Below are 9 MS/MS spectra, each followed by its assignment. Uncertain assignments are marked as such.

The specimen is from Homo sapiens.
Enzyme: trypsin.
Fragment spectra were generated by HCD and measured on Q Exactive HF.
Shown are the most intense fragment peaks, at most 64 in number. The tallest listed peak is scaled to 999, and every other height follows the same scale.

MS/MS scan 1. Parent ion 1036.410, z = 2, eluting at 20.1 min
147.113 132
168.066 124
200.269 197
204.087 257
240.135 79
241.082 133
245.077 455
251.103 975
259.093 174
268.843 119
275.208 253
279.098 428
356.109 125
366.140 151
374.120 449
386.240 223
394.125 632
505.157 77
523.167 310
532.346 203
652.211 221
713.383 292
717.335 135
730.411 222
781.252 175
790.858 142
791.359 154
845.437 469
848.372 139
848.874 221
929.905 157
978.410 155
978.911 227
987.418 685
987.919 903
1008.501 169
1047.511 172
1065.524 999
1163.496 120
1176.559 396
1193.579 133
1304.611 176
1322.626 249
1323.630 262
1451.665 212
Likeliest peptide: DYDEEEQGYDS(+79.97)EKEKK (secure, 99%)
PTMs: phosphorylation on S11
Annotated peaks: y1 at 147.113; int(EE-H2O) at 241.082; int(DE) at 245.077; a2 at 251.103; int(EE) at 259.093; y2 at 275.208; b2 at 279.098; int(DEE-H2O) at 356.109; int(DEE) at 374.120; y3-H2O at 386.240; b3 at 394.125; b4-H2O at 505.157; b4 at 523.167; y4 at 532.346; b5 at 652.211; y6-H3PO4 at 730.411; b6 at 781.252; y13-H3PO4^2 at 790.858; y13-H3PO4^2 M+1 at 791.359; y7-H3PO4 at 845.437; y14-H3PO4^2 at 848.372; y14-H3PO4^2 M+1 at 848.874; y15-H3PO4^2 at 929.905; precursor-H3PO4^2 at 987.418; precursor-H3PO4^2 M+1 at 987.919; y8-H3PO4 at 1008.501; y9-H3PO4 at 1065.524; y9 at 1163.496; y10-H3PO4 at 1193.579; y11-H3PO4 at 1322.626; y11-H3PO4 M+1 at 1323.630; y12-H3PO4 at 1451.665

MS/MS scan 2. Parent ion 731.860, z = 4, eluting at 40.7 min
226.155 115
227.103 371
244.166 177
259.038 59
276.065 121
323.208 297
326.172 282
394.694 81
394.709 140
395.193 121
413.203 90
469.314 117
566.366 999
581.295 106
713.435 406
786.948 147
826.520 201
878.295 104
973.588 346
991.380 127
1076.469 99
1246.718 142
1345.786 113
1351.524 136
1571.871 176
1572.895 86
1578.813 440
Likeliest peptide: T(+79.97)HTC(+57.02)PPC(+57.02)PAPELLGGPSVFLFPPKPK (outside chance, 30%) / THTC(+57.02)PPC(+57.02)PAPELLGGPS(+79.97)VFLFPPKPK (outside chance, 15%) / THT(+79.97)C(+57.02)PPC(+57.02)PAPELLGGPSVFLFPPKPK (outside chance, 15%)
Annotated peaks under the best match: y2-H2O at 226.155; int(PE) at 227.103; y2 at 244.166; int(PPK) at 323.208; int(PAPE) at 395.193; y4 at 469.314; y5 at 566.366; y6 at 713.435; y7 at 826.520; y8 at 973.588

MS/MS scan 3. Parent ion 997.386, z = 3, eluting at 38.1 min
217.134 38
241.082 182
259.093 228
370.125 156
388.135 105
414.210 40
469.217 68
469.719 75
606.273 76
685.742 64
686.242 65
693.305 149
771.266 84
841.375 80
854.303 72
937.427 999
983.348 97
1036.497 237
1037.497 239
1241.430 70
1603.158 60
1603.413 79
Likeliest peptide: RSS(+79.97)TSGDT(+79.97)EEEEEEEVVPFSSDEQK (outside chance, 20%) / RSSTS(+79.97)GDT(+79.97)EEEEEEEVVPFSSDEQK (outside chance, 20%) / RS(+79.97)STSGDT(+79.97)EEEEEEEVVPFSSDEQK (outside chance, 20%) / RSST(+79.97)SGDT(+79.97)EEEEEEEVVPFSSDEQK (outside chance, 10%)
Annotated peaks under the best match: int(EE-H2O) at 241.082; int(EE) at 259.093; int(EEE-H2O) at 370.125; int(EEE) at 388.135; b4-H3PO4 at 414.210; y8^2 at 469.217; y8^2 M+1 at 469.719; y5 at 606.273; b12-H3PO4^2 at 685.742; b12-H3PO4^2 M+1 at 686.242; y6 at 693.305; b7 at 771.266; b8-H3PO4 at 854.303; y8 at 937.427; b9-H3PO4 at 983.348; y9 at 1036.497; y9 M+1 at 1037.497; b11-H3PO4 at 1241.430

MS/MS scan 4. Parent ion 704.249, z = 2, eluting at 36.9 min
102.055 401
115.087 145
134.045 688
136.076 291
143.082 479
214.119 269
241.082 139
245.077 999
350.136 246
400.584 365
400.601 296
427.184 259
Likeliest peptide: AAAYDIS(+79.97)EDEED (favoured, 70%) / AAAY(+79.97)DISEDEED (outside chance, 20%)
Annotated peaks under the best match: E immonium at 102.055; a2 at 115.087; y1 at 134.045; Y immonium at 136.076; b2 at 143.082; b3 at 214.119; y2-H2O at 245.077; int(AYD) at 350.136

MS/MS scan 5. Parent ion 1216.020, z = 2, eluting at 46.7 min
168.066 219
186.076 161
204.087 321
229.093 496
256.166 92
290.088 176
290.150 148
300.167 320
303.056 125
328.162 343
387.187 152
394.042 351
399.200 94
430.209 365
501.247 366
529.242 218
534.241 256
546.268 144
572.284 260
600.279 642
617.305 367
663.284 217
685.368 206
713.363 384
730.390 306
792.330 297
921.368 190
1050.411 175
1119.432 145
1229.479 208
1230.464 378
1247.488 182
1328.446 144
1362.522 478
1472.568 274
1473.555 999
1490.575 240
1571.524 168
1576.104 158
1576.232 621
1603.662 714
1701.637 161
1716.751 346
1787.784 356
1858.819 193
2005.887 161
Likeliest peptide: GGNVFAALIQDQS(+79.97)EEEEEEEK (secure, 99%)
PTMs: phosphorylation on S13
Annotated peaks: b3 at 229.093; int(AAL) at 256.166; int(FAA) at 290.150; a4 at 300.167; b4 at 328.162; y3-H2O at 387.187; b6-NH3 at 529.242; y4 at 534.241; b6 at 546.268; b7-NH3 at 600.279; b7 at 617.305; y5 at 663.284; b8-NH3 at 713.363; b8 at 730.390; y6 at 792.330; y7 at 921.368; y8 at 1050.411; y9-H3PO4 at 1119.432; y10-H3PO4 at 1247.488; y10-NH3 at 1328.446; y11-H3PO4 at 1362.522; y12-H3PO4 at 1490.575; y12-NH3 at 1571.524; y13-H3PO4 at 1603.662; y13 at 1701.637; y14-H3PO4 at 1716.751; y15-H3PO4 at 1787.784; y16-H3PO4 at 1858.819; y17-H3PO4 at 2005.887

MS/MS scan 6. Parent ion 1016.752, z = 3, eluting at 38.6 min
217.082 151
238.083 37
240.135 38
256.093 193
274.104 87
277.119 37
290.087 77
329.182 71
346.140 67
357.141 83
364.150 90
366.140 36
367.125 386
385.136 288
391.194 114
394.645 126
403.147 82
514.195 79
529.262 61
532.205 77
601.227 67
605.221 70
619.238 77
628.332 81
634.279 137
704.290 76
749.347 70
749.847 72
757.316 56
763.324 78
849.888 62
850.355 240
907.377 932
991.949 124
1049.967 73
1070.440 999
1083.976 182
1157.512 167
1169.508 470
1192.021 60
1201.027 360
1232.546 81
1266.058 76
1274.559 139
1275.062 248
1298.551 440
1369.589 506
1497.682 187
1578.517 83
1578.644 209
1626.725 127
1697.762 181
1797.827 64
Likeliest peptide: EGSEFSFS(+79.97)DGEVAEKAEVYGSENESER (secure, 99%)
PTMs: phosphorylation on S8
Annotated peaks: int(SE) at 217.082; b3-H2O at 256.093; b3 at 274.104; int(EF) at 277.119; int(AEK) at 329.182; int(SEF-H2O) at 346.140; int(SEF) at 364.150; b4-H2O at 385.136; y3 at 391.194; b4 at 403.147; b5-H2O at 532.205; b6-H2O at 619.238; y5 at 634.279; y13^2 at 749.347; y13^2 M+1 at 749.847; y6 at 763.324; y7 at 850.355; y8 at 907.377; y18^2 at 991.949; y9 at 1070.440; y20-H3PO4^2 at 1083.976; y21-H3PO4^2 at 1157.512; y10 at 1169.508; y22-H3PO4^2 at 1201.027; y23-H3PO4^2 at 1274.559; y23-H3PO4^2 M+1 at 1275.062; y11 at 1298.551; y12 at 1369.589; y13 at 1497.682; y14 at 1626.725; y15 at 1697.762

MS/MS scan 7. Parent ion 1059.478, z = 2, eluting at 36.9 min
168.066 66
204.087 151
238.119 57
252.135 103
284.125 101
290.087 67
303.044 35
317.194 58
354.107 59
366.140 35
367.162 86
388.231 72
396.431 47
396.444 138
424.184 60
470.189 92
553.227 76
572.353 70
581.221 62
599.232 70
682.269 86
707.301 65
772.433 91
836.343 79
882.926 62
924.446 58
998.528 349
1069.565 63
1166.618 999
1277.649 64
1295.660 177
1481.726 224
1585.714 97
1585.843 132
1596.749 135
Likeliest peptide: ATT(+79.97)PADGEEPAPEAEALAAAR (probable, 95%) / AT(+79.97)TPADGEEPAPEAEALAAAR (outside chance, 5%)
PTMs: phosphorylation on T3
Annotated peaks under the best match: int(PAD) at 284.125; y3 at 317.194; b3 at 354.107; y4 at 388.231; int(PADGE) at 470.189; y6 at 572.353; int(PADGEE) at 599.232; y8 at 772.433; y18^2 at 882.926; y19-H3PO4^2 at 924.446; y10 at 998.528; y11 at 1069.565; y12 at 1166.618; y13-H2O at 1277.649; y13 at 1295.660; y15 at 1481.726; y16 at 1596.749

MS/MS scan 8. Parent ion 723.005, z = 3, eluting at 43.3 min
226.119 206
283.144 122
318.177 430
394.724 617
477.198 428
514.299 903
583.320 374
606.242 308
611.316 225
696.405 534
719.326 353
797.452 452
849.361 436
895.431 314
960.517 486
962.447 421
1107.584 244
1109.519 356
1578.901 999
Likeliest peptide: DKPTYDEIFYTLS(+79.97)PVNGK (probable, 90%)
PTMs: phosphorylation on S13
Annotated peaks: b2-H2O at 226.119; y3 at 318.177; int(PTYD) at 477.198; y5 at 514.299; y6-H3PO4 at 583.320; int(PTYDE) at 606.242; y7-H3PO4 at 696.405; int(PTYDEI) at 719.326; y8-H3PO4 at 797.452; b7 at 849.361; y8 at 895.431; y9-H3PO4 at 960.517; b8 at 962.447; y10-H3PO4 at 1107.584; b9 at 1109.519

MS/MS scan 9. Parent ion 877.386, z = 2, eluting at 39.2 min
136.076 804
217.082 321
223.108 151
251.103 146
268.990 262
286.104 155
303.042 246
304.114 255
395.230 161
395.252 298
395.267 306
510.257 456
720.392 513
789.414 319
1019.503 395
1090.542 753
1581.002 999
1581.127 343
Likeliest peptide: YSSEVATES(+79.97)PLDFTK (secure, 98%)
PTMs: phosphorylation on S9
Annotated peaks: Y immonium at 136.076; int(SE) at 217.082; a2 at 223.108; b2 at 251.103; int(SSE-H2O) at 286.104; int(SSE) at 304.114; y3 at 395.230; y4 at 510.257; y6 at 720.392; y7-H3PO4 at 789.414; y9-H3PO4 at 1019.503; y10-H3PO4 at 1090.542